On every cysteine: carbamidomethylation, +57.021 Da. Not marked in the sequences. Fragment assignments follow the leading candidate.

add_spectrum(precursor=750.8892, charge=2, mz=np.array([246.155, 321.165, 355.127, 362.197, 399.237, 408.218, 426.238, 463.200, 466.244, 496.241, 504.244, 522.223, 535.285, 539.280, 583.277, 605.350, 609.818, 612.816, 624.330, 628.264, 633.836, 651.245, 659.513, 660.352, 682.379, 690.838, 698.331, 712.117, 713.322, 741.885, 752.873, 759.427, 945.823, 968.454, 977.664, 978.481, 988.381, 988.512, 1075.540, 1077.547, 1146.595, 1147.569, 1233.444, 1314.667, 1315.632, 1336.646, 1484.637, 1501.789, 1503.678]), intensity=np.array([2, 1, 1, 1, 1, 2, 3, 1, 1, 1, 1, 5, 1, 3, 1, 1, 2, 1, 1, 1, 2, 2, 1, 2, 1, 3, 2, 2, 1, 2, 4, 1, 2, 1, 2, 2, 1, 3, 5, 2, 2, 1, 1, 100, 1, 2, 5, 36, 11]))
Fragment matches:
- y2, 246.155
- y4-NH3, 399.237
- b5-H2O, 408.218
- b5, 426.238
- y8^2+, 466.244
- p-H2O^2+, 741.885
- y6, 759.427
- y9, 988.512
- y10, 1075.540
- y11, 1146.595
- y13, 1314.667
Proposed peptides:
- SVPAASGGDK[+86.0368]EAVAR: 85%
PTMs: hydroxyisobutyrylation on K10 | Precursor mass error: +3.9 ppm | Cleavages seen: 7 of 14 | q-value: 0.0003 | Source protein: Neurabin-2 (Ppp1r9b, Q6R891) | Location: 154-168 | Protein's organism: Mus musculus | Measured neutral mass: 1499.764 Da | Residues whose order the peaks leave open: S1-V2, P3-A4, G8-D9, K10-V13, A14-R15

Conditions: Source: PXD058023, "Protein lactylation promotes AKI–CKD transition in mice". Material from Mus musculus was analysed. Conditions of this sample: material: kidney. enzyme=trypsin. Mass spectrometer used: timsTOF Pro. Fragment peaks have been charge-reduced to 1+ wherever their charge could be determined.